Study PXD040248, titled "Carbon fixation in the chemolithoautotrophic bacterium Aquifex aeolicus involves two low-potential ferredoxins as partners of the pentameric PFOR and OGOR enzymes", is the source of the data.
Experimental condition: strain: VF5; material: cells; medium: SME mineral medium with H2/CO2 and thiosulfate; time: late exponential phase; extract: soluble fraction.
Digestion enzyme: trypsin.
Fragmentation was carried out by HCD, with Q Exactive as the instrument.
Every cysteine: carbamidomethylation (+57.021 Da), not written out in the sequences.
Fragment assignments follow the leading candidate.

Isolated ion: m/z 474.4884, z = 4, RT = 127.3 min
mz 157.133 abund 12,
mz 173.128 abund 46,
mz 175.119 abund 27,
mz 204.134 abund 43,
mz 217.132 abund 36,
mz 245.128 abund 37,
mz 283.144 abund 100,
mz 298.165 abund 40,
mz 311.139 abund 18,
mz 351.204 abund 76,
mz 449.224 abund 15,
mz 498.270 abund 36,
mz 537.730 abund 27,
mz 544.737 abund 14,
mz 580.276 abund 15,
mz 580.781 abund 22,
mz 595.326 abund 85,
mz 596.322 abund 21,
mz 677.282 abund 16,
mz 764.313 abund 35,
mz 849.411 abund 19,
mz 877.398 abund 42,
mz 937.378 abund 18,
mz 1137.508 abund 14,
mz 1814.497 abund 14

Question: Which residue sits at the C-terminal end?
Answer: The residue is lysine (K).

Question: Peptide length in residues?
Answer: Residues: 15.

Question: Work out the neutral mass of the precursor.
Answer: 1893.924 Da, i.e. (m/z − 1.00728) × 4.

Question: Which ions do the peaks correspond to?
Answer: y_2 +GK 204.134, y_3 +F 351.204, y_4 +F 498.270, y_5 +P 595.326, y_5²⁺ 298.165, b_2 +FY 311.139, b_7 937.378, b_8²⁺ +H 537.730, a_2 283.144, int. PF-CO 217.132, int. PF 245.128

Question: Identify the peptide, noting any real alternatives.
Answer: FYSLCEHHLLPFFGK
Confidence: 0.99

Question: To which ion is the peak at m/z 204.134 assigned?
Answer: At m/z 204.134 the ion is y_2, which denotes the last 2 residues (GK), charge 1+.